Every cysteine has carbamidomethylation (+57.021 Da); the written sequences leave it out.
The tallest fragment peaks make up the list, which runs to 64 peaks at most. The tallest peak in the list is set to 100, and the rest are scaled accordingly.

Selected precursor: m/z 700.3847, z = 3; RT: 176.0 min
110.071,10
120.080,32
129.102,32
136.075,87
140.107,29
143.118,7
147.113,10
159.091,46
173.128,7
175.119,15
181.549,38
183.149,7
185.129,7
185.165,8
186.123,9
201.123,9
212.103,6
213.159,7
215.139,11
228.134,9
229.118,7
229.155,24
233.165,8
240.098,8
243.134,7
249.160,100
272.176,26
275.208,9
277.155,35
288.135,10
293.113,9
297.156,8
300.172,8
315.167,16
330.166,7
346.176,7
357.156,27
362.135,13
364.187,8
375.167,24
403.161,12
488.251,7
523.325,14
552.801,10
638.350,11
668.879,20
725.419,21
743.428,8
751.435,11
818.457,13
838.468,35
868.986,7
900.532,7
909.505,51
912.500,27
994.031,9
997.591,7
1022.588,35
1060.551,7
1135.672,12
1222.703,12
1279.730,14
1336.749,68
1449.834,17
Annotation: y(2) = 229.155, y(7) = 743.428, b(3) = 375.167, y(7)-H2O = 725.419, y(16)-H2O++ = 818.457, b(3)-H2O = 357.156
Putative IDs: {"CTLAEK(+56.03)LGGSAVISLEGKPL": 0.30, "other": 0.70}
Observed mass: 2098.132 Da

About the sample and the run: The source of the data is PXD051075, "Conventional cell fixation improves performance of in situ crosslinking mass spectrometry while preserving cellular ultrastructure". Organisms in this study: Escherichia coli and Homo sapiens. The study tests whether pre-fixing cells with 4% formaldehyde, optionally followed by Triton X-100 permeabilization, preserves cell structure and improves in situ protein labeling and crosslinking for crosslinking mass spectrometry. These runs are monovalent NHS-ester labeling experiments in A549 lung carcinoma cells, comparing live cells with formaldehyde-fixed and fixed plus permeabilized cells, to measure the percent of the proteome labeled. Experimental condition: strain: A549; material: cells; treatment: no fixation; dose: 1 mM labeling reagent; time: 30 min labeling; medium: Ham's F-12K with 10% FBS. The sample was digested using trypsin. Spectra were recorded on Orbitrap Eclipse using HCD fragmentation.